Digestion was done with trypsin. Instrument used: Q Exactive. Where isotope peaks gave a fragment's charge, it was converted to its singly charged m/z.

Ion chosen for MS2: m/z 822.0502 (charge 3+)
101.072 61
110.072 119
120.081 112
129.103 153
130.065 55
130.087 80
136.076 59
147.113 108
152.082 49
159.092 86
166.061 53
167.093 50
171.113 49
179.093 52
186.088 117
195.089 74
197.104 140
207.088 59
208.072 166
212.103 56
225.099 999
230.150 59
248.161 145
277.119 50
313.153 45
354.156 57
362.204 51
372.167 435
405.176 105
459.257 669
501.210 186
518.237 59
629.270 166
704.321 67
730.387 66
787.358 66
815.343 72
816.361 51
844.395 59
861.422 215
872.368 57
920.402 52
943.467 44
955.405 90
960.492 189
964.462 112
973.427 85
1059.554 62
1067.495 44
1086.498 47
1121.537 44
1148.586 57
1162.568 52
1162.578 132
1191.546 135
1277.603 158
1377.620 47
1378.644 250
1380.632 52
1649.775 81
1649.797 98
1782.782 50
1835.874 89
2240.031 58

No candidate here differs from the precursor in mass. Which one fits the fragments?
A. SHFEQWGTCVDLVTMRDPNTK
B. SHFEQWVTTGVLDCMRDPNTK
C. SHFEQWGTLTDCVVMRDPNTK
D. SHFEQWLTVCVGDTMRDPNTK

Best fit: C
Matched b and y ions by option: 16 for A, 14 for B, 22 for C and 14 for D.

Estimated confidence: almost certain, 99%
Explained peaks: 101.072 = immonium Q, 110.072 = immonium H, 120.081 = immonium F, 129.103 = y(1)-H2O, 130.087 = y(1)-NH3, 147.113 = y(1), 159.092 = immonium W, 197.104 = a(2), 207.088 = b(2)-H2O, 212.103 = int(PN), 225.099 = b(2), 230.150 = y(2)-H2O, 248.161 = y(2), 277.119 = int(FE), 313.153 = int(PNT), 354.156 = b(3)-H2O, 362.204 = y(3), 372.167 = b(3), 405.176 = int(FEQ), 459.257 = y(4), 501.210 = b(4), 629.270 = b(5), 730.387 = y(6), 787.358 = a(6), 815.343 = b(6), 844.395 = y(7)-NH3, 861.422 = y(7), 872.368 = b(7), 943.467 = y(8)-NH3, 955.405 = b(8)-H2O, 960.492 = y(8), 973.427 = b(8), 1059.554 = y(9), 1086.498 = b(9), 1162.568 = y(10), 1277.603 = y(11), 1378.644 = y(12), 1649.797 = y(15), 1835.874 = y(16), 2240.031 = y(19)